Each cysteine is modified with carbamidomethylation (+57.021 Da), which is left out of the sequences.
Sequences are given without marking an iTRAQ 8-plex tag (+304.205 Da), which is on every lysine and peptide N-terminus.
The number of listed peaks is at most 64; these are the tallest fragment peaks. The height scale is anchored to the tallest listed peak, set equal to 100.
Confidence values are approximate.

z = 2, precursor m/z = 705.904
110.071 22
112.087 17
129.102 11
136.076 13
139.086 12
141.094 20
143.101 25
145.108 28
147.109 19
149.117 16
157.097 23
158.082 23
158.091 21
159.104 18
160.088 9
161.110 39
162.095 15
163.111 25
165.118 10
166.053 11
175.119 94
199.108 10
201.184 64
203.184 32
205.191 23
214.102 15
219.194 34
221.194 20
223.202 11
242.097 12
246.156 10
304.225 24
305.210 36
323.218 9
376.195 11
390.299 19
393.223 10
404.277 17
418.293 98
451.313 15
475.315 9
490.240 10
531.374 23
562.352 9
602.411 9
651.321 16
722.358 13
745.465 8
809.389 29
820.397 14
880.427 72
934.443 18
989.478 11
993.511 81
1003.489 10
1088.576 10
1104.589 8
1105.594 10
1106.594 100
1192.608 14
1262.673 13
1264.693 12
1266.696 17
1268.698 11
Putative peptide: LIASAGSNFAR (confidence 0.99)
Modifications: only the fixed ones
Molecular formula: C55[13C]7H103N18[15N]O18
Theoretical neutral mass: 1409.7934 Da
Matched intensity: 37%
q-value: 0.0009
Source protein: leucine--tRNA ligase (PTTT1_LOCUS47273, A0A8J9XBW5)
Protein positions: 730-740
Organism: Phaeodactylum tricornutum
Precursor neutral mass: 1409.793 Da
Order not fixed by the main ion series: G6-N8
Peak annotations: 418.293 is b1, 175.119 is y1, 993.511 is y10, 880.427 is y9, 305.210 is cleaved tag, 809.389 is y8, 158.091 is y1-NH3, 390.299 is a1, 112.087 is imm(R-NH3), 651.321 is y6, 722.358 is y7, 376.195 is y3-NH3, 393.223 is y3, 490.240 is y4-NH3, 246.156 is y2

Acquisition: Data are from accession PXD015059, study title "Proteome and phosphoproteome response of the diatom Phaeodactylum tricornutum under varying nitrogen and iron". Sample organism: Phaeodactylum tricornutum. The sample: material: cells. Proteins were digested with trypsin. Instrument | LTQ Orbitrap Velos.